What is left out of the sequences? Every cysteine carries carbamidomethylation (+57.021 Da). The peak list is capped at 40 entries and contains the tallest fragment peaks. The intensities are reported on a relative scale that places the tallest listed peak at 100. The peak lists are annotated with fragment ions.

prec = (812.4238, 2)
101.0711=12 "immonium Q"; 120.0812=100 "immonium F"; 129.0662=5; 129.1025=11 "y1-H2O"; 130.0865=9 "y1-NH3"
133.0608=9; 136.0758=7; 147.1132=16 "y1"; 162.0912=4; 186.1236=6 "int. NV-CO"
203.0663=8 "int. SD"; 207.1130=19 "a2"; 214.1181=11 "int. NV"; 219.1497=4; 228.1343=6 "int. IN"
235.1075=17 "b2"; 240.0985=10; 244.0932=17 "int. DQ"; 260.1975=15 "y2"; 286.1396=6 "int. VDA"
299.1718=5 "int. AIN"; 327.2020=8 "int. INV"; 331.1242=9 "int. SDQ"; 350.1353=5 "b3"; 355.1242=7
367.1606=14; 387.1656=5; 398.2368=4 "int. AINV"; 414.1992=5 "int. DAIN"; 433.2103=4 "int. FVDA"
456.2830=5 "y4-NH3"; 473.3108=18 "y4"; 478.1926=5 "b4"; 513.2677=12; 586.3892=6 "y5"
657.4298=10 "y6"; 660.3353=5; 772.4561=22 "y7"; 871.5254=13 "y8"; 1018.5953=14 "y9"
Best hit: FSDQQFVDAINVIK [firm]
Modifications: none
Formula: C74H114N18O23
Precursor error: +1.6 ppm
Bond coverage: 11 of 13
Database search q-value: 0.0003
Protein match: Multiple sugar transport system substrate-binding protein (HMPREF9195_01391, A0AA87NRL8)
Precursor neutral mass: 1622.833 Da
Residues the ladder does not order: F1-S2, N11-V12

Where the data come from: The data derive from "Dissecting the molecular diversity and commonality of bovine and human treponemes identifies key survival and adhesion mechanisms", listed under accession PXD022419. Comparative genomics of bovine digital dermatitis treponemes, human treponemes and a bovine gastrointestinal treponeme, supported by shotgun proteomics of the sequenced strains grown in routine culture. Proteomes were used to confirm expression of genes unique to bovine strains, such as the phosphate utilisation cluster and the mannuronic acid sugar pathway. Sample conditions: material: cell pellet. Digestion of the proteins employed trypsin. Measurements were performed with Q Exactive as the instrument.